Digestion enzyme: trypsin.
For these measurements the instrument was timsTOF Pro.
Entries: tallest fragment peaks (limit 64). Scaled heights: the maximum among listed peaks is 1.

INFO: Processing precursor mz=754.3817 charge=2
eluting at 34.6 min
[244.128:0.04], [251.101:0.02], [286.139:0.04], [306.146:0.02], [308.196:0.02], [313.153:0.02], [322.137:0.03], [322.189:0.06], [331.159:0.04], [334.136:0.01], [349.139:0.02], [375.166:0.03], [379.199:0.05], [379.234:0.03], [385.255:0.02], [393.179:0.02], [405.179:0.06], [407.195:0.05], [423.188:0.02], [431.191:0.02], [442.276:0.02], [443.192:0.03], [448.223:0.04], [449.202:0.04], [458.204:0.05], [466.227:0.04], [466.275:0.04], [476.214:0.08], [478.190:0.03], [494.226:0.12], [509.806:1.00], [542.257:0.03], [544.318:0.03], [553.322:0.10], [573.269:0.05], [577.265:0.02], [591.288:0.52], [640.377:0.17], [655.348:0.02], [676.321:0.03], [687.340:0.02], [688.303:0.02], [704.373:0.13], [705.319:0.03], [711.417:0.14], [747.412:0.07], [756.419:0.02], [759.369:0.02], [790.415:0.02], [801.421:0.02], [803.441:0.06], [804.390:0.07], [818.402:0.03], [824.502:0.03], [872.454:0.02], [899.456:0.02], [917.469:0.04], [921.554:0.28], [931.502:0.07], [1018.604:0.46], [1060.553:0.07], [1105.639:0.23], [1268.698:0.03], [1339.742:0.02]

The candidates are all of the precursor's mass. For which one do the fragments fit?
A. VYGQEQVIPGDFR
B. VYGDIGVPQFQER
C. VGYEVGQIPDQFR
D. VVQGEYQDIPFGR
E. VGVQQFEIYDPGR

It is A, VYGQEQVIPGDFR.

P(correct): 99%
Fragment annotation: 322.19 [y2], 431.19 [b4-NH3], 443.19 [int. GQEQ], 448.22 [b4], 478.19 [int. YGQE], 494.23 [y4], 573.27 [y5-H2O], 577.27 [b5], 591.29 [y5], 687.34 [y6-NH3], 688.30 [b6-NH3], 704.37 [y6], 705.32 [b6], 803.44 [y7], 804.39 [b7], 899.46 [b8-H2O], 917.47 [b8], 931.50 [y8], 1060.55 [y9]